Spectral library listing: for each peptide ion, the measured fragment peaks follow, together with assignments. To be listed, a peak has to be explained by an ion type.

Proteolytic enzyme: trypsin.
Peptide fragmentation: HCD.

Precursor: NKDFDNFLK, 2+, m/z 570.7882
120.0807 41% <imm(F)>, 129.1022 100% <y1-H2O>, 130.0863 22% <y1-NH3>, 147.1128 37% <y1>,
225.1347 4% <b2-H2O>, 226.1175 20% <b2-NH3>, 243.1443 5% <b2>, 260.1980 18% <y2>,
262.1177 5% <int NF>, 263.1032 5% <int DF>, 341.1481 4% <b3-NH3>, 358.1724 6% <b3>,
377.1447 4% <int FDN>, 378.1276 4% <int DFD>, 407.2647 5% <y3>, 492.1721 6% <int DFDN>,
513.7660 8% <y8++>, 521.3093 14% <y4>, 562.2732 6% <precursor-NH3++>, 620.2745 6% <b5>,
636.3387 6% <y5>, 717.2791 4% <b6-NH3>, 734.3143 7% <b6>, 783.4047 18% <y6>,
881.3965 9% <y7-NH3>, 898.4294 49% <y7>, 1026.5354 5% <y8>
Match probability: 0.99